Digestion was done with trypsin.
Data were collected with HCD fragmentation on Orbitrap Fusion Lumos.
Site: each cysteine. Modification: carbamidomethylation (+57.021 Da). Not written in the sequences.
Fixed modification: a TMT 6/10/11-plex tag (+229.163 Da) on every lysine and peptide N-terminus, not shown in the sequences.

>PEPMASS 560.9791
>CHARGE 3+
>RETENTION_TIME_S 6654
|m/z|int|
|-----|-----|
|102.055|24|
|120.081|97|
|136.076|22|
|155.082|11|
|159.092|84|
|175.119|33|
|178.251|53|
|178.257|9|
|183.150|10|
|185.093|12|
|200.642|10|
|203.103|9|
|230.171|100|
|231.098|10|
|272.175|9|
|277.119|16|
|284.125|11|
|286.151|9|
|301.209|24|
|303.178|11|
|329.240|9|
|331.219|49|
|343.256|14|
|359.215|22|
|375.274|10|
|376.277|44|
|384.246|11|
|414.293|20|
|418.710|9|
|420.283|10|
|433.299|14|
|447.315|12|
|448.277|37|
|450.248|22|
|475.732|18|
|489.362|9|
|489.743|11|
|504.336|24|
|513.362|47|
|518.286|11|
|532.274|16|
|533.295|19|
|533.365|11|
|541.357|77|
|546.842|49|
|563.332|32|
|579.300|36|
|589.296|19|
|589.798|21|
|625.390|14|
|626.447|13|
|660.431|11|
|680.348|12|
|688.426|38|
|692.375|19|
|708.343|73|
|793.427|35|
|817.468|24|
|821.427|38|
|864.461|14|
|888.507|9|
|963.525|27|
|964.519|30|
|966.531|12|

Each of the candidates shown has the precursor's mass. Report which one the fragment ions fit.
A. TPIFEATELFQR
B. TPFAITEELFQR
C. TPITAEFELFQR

A fits best. b and y ions matched to peaks: 12 for A, 8 for B and 7 for C.

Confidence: firm
Ion assignments: 102.055: Imm-E, 120.081: Imm-F, 175.119: y1, 230.171: whole tag, 286.151: y2-NH3, 303.178: y2, 331.219: b1, 450.248: y3, 513.362: a3, 541.357: b3, 563.332: y4, 660.431: a4, 688.426: b4, 692.375: y5, 793.427: y6, 817.468: b5, 864.461: y7, 888.507: b6